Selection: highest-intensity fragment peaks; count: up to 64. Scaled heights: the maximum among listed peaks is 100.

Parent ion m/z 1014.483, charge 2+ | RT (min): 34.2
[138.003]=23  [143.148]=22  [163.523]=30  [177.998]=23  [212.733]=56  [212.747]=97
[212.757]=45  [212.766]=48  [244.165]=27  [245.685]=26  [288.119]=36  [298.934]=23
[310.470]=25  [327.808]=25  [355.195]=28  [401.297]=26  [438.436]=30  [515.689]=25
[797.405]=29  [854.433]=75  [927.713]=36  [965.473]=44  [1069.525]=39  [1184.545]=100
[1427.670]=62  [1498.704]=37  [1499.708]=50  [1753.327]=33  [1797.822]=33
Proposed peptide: LAESEAGSVDSQGPAQQEPK, probability 90%
Formula: C83H134N24O35 | Calculated monoisotopic mass: 2026.9443 Da | Bond coverage: 7 of 19 | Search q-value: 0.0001 | Source protein: Ras-responsive element-binding protein 1 (Rreb1, Q3UH06) | Location: 1380-1399 | Measured neutral mass: 2026.951 Da | Stretches of unproven order: L1-E5, G7-V9, S11-Q12, P14-E18, P19-K20
Annotated peaks:
  244.165 y2
  797.405 y7
  854.433 y8
  1069.525 y10
  1184.545 y11
  1427.670 y14
  1498.704 y15
  355.195 y3-18
  965.473 y9-17
  288.119 AES internal
  1499.708 y15 M+1

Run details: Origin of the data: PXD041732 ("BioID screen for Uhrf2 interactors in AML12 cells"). The analysed material came from Mus musculus. The study asks which proteins interact with the ubiquitin ligase Uhrf2 in hepatocytes, since Uhrf2 regulates liver regeneration. AML12 cells with doxycycline-inducible Uhrf2-BioID were biotin-labelled, some also treated with the proteasome inhibitor MG-132, and biotinylated proteins were pulled down with streptavidin for mass spectrometry. The sample: strain: AML12; material: hepatocyte cell line cells; genotype: doxycycline-inducible Uhrf2-BioID; treatment: doxycycline + MG-132; dose: doxycycline 10 ug/ml, MG-132 5 uM; medium: DMEM, 10% FBS, 1% penicillin/streptomycin, 50 uM biotin; extract: streptavidin pull-down of biotinylated proteins. Digestion was done with trypsin. Instrument = Q Exactive HF.